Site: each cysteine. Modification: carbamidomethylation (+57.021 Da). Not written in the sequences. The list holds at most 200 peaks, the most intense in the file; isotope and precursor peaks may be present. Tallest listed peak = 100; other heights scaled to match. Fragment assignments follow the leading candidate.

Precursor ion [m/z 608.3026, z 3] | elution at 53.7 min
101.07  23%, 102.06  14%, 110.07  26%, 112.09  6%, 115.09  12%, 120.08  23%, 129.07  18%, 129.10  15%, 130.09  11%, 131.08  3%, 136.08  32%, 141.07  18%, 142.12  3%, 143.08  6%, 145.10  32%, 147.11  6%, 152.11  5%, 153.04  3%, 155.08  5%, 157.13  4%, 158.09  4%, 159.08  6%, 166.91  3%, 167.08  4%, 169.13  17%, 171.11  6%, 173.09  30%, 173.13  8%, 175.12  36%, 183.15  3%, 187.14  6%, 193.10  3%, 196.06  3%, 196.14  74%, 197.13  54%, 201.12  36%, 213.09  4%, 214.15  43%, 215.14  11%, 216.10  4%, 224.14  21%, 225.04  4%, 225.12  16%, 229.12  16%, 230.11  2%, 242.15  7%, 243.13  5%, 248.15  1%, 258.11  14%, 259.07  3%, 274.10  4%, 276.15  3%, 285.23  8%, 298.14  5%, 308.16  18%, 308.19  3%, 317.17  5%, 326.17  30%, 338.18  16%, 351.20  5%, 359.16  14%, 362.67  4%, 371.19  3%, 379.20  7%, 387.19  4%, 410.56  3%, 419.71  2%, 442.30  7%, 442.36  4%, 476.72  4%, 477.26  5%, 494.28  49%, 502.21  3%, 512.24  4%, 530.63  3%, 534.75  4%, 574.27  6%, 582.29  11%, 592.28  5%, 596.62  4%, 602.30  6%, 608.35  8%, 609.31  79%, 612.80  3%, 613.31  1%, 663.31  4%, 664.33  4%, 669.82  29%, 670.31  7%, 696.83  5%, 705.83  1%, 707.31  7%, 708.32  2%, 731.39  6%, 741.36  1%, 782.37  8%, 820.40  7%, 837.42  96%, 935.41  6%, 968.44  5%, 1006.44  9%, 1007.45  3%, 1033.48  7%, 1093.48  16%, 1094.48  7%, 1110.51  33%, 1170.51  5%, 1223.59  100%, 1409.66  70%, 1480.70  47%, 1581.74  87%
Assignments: 175.12 y1 +R; 338.18 y2 +Y; 494.28 y3 +R; 362.67 y5^2 +DD; 837.42 y6 +L; 476.72 y7^2 +D; 512.24 y8^2 +A; 1110.51 y9 +S; 1223.59 y10 +L; 669.82 y11^2 +D; 1409.66 y12 +A; 1480.70 y13 +A; 1581.74 y14 +T; 242.15 b2 +QL; 158.09 y1-NH3; 477.26 y3-NH3; 592.28 y4-NH3; 707.31 y5-NH3; 820.40 y6-NH3; 935.41 y7-NH3; 1006.44 y8-NH3; 1093.48 y9-NH3; 696.83 y12-NH3^2; 782.37 y14-H2O^2; 224.14 b2-H2O; 225.12 b2-NH3; 326.17 b3-NH3; 582.29 b6-H2O; 101.07 a1; 214.15 a2; 602.30 parent-H2O^3; 115.09 int AA-CO; 131.08 int SA-CO; 141.07 int SA-H2O; 143.08 int AA; 145.10 int TA-CO; 155.08 int TA-H2O; 159.08 int SA; 173.09 int TA; 173.13 int LS-CO; 187.14 int LT-CO; 197.13 int LT-H2O; 201.12 int LS; 215.14 int LT; 229.12 int DL; 258.11 int AAD; 274.10 int SAD; 359.16 int TAAD; 371.19 int AADL; 387.19 int ADLS; 112.09 imm(R-NH3); 136.08 imm(Y); 708.32 y5-NH3 iso1; 1007.45 y8-NH3 iso1
Candidate: QLTAADLSADLDDRYR
Match probability: 99%
Elemental formula: C76H123N23O29; Calculated mass: 1821.8857 Da; Precursor error: +0.1 ppm; Matched intensity: 70%; Cleavages seen: 13 of 15; Observed mass: 1821.886 Da; Order not shown by the fragments: Q1-L2

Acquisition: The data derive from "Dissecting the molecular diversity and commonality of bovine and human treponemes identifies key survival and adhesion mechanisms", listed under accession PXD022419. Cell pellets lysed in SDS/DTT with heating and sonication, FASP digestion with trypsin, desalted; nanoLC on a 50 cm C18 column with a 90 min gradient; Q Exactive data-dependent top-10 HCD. Experimental condition: material: cell pellet. Protein cleavage by trypsin. Measured on Q Exactive.